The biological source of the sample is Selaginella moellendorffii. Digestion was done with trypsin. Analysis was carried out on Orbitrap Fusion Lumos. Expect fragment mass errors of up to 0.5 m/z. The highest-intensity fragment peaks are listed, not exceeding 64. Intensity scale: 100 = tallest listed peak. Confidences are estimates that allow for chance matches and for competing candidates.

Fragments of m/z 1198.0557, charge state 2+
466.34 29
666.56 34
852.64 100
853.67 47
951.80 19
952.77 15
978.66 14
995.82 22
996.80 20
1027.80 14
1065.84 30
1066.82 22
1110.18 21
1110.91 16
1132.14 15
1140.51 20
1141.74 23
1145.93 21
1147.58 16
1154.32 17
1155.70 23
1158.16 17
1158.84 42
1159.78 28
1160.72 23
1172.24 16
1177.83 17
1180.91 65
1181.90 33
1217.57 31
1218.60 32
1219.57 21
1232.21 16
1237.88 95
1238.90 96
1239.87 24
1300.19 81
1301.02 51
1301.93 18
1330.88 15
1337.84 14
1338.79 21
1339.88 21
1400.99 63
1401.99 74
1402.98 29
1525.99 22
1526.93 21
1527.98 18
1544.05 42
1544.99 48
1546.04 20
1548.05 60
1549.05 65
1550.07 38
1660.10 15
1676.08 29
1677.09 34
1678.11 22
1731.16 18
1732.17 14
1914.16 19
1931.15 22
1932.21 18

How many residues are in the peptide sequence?
21 residues.

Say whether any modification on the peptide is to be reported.
No, none.

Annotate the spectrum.
  852.64 y8
  1237.88 y12
  1180.91 y11
  1549.05 y14 iso1
  1400.99 y13
  1548.05 y14
  1544.99 b13 iso1
  853.67 y8 iso1
  1158.84 b9
  1544.05 b13
  1677.09 y15 iso1
  666.56 y6
  1181.90 y11 iso1
  1065.84 y10
  466.34 y4
  1676.08 y15
  1159.78 b9 iso1
  1141.74 b9-NH3
  995.82 b8
  1525.99 b13-H2O
  1931.15 y17-H2O
  1066.82 y10 iso1
  951.80 y9
  1932.21 y17-H2O iso1
  1330.88 b11
  978.66 b8-NH3

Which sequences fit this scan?
AFDLSWQFYGDNVGETVSFGR
Assignment confidence: 99%

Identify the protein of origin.
monodehydroascorbate reductase (NADH) (SELMODRAFT_145962, D8RCP5), residues 351 to 371; it is shared, with other genes numbering 1.

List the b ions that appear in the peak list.
b8, b9, b11 and b13.